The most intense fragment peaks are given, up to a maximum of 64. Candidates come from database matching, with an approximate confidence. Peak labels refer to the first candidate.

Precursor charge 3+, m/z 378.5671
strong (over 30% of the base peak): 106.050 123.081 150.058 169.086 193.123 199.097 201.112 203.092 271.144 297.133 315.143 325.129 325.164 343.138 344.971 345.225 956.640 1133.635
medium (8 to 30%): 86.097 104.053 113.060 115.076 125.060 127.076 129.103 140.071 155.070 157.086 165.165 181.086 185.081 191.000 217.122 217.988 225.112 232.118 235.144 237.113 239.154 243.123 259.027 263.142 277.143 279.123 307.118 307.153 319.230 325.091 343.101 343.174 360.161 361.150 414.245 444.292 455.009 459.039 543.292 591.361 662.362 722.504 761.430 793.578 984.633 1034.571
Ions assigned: y(1) at 150.058, b(2) at 263.142, b(8) at 984.633, a(2) at 235.144, a(8) at 956.640, imm(L/I) at 86.097, imm(M) at 104.053
Peptide call: YVKKRIPVM
Conf.: 0.70
Other possibilities: other, probability 0.30
Neutral mass: 1132.679 Da

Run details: The sample under study is from Homo sapiens. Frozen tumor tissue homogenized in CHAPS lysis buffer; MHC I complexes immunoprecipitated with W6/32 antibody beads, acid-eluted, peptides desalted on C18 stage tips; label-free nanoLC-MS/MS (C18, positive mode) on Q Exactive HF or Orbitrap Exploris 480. Sample conditions: material: lung tumor tissue; clinical group: non-small cell lung carcinoma; extract: MHC class I immunoprecipitation (W6/32), eluted peptides. Enzyme field: none; sample not digested.